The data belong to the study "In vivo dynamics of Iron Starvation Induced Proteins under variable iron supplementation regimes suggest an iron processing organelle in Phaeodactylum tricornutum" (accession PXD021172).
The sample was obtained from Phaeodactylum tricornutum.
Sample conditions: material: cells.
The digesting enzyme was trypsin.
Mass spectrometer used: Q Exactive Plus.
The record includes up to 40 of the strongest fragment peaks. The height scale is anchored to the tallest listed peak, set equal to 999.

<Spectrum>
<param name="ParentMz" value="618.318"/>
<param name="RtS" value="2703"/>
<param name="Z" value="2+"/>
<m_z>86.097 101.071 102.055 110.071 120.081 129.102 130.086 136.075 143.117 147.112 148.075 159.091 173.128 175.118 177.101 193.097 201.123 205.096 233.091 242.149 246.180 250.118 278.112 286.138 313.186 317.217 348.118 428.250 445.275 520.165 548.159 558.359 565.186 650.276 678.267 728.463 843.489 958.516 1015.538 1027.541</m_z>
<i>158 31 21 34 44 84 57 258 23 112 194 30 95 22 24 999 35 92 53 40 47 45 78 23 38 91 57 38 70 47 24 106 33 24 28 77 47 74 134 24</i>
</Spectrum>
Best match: [+57.0215]-YGDDGILQAVK
Estimated probability: 85%
Alternative assignments: something unlisted 15%
Formula: C54H86N14O19
Monoisotopic mass: 1234.6194 Da
Bond coverage: 10 of 10
Organism: Phaeodactylum tricornutum
Observed mass: 1234.621 Da
Residues the ladder does not order: none
Peaks accounted for: {"86.097": "imm. L/I", "101.071": "imm. Q", "129.102": "y1-H2O", "130.086": "y1-NH3", "136.075": "imm. Y", "147.112": "y1", "193.097": "a1", "242.149": "int. LQ", "246.180": "y2", "250.118": "a2", "278.112": "b2", "286.138": "int. DGI", "313.186": "int. LQA", "317.217": "y3", "428.250": "y4-NH3", "445.275": "y4", "558.359": "y5", "565.186": "b5", "650.276": "a6", "678.267": "b6", "728.463": "y7", "843.489": "y8", "958.516": "y9", "1015.538": "y10"}